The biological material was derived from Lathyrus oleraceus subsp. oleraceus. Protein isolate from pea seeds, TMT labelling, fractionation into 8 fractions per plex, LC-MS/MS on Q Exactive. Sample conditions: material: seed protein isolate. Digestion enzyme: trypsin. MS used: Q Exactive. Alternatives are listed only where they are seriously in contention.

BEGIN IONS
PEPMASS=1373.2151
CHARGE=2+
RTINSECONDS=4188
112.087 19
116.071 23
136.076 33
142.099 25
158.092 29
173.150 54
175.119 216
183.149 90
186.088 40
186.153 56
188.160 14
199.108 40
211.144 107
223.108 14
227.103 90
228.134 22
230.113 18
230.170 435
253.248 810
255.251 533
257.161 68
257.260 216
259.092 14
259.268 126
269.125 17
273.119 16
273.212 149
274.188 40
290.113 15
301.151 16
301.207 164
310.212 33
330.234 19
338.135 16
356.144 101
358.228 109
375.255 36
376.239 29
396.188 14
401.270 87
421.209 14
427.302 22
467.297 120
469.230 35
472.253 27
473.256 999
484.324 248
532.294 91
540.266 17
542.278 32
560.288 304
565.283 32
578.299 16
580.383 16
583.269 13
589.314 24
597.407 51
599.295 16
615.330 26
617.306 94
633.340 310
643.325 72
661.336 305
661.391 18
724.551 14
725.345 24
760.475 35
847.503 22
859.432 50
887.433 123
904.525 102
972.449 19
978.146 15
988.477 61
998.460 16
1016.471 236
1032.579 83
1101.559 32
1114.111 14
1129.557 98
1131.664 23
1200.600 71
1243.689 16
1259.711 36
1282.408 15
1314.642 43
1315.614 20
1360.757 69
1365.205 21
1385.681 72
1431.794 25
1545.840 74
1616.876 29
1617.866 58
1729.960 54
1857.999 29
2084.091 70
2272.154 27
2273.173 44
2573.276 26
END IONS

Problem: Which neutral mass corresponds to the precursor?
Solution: Neutral mass: 2744.416 Da; formula: (m/z − 1.00728) × 2.

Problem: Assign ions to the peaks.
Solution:
m/z 175.119: y1
m/z 274.188: y2
m/z 484.324: y4
m/z 597.407: y5
m/z 760.475: y6
m/z 847.503: y7
m/z 904.525: y8
m/z 1032.579: y9
m/z 1259.711: y11
m/z 1360.757: y12
m/z 1431.794: y13
m/z 1545.840: y14
m/z 1616.876: y15
m/z 1729.960: y16
m/z 2273.173: y21
m/z 301.207: b1
m/z 358.228: b2
m/z 473.256: b3
m/z 560.288: b4
m/z 661.336: b5
m/z 887.433: b7
m/z 1016.471: b8
m/z 1129.557: b9
m/z 1200.600: b10
m/z 1314.642: b11
m/z 1385.681: b12
m/z 158.092: y1-17
m/z 257.161: y2-17
m/z 467.297: y4-17
m/z 580.383: y5-17
m/z 542.278: b4-18
m/z 643.325: b5-18
m/z 998.460: b8-18
m/z 273.212: a1
m/z 330.234: a2
m/z 532.294: a4
m/z 633.340: a5
m/z 859.432: a7
m/z 988.477: a8
m/z 1101.559: a9
m/z 183.149: int LP-28
m/z 186.088: int AN
m/z 199.108: int TP
m/z 211.144: int LP
m/z 227.103: int PE
m/z 228.134: int QV
m/z 230.113: int TQ
m/z 259.092: int EE
m/z 273.119: int QGS
m/z 301.151: int ATQ
m/z 310.212: int PIV
m/z 338.135: int PEE-18
m/z 356.144: int PEE
m/z 421.209: int GSYL
m/z 469.230: int PEEL
m/z 540.266: int PEELA
m/z 112.087: imm. R-17
m/z 136.076: imm. Y
m/z 230.170: cleaved tag

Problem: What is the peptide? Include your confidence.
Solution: (tmt)-AGDSTPEELANATQVQGSYLPIVR (near certain, 99%)

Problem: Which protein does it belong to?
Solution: 60S ribosomal protein L13 (KIW84_060211, A0A9D4VZG3, Pisum sativum), residues 135 to 158 (not unique: other genes encoding it, 2).

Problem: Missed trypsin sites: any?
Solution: Missed cleavages: none.

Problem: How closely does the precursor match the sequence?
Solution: Calculation gives m/z 1373.2165, hence an error of -1.0 ppm.

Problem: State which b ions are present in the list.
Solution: b1, b2, b3, b4, b5, b7, b8, b9, b10, b11 and b12.